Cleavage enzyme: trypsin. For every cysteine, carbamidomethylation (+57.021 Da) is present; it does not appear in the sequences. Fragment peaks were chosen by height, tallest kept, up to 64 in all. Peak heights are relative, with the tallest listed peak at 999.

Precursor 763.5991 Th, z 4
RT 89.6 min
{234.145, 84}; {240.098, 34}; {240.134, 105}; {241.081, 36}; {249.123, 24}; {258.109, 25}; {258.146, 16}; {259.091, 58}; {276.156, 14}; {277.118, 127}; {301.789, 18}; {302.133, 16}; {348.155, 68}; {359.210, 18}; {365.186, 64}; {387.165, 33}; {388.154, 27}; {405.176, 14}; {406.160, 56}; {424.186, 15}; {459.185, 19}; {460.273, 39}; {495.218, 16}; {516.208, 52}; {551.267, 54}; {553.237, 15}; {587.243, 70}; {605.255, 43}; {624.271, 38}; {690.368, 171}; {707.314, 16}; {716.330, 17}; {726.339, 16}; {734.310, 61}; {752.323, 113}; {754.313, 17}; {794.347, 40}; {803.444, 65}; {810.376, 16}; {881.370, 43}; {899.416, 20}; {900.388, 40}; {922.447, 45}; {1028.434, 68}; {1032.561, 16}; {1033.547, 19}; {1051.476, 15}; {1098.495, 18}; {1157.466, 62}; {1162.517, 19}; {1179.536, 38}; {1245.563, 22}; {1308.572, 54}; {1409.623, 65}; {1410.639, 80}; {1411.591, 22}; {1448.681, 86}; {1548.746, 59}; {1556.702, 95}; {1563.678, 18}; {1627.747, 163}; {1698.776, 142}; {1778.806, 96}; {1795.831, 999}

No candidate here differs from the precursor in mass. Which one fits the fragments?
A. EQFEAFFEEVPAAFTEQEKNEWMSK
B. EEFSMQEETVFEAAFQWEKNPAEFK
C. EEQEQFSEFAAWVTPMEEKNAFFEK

A
Matched b and y ions stand at 19 for A, 2 for B and 2 for C.

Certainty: 0.99
Annotation: {"y15": 1795.831, "y13": 1627.747, "y14": 1698.776, "internal-FE": 277.118, "b6": 752.323, "internal-PAA": 240.134, "y15-NH3": 1778.806, "y12": 1556.702, "y2": 234.145, "b5-H2O": 587.243, "y3-NH3": 348.155, "b8": 1028.434, "y11": 1409.623, "y3": 365.186, "b9": 1157.466, "b6-H2O": 734.310, "internal-EE": 259.091, "internal-FEE": 406.160, "y4": 551.267, "y10": 1308.572, "b4-H2O": 516.208, "y7": 922.447, "b5": 605.255, "b7-H2O": 881.370, "y6": 794.347, "y9": 1179.536, "b2-NH3": 241.081, "b2-H2O": 240.098, "b3-H2O": 387.165, "b3-NH3": 388.154, "b2": 258.109, "internal-FT": 249.123, "y9-NH3": 1162.517, "internal-EK": 258.146, "internal-FFE": 424.186, "y8": 1051.476, "b3": 405.176}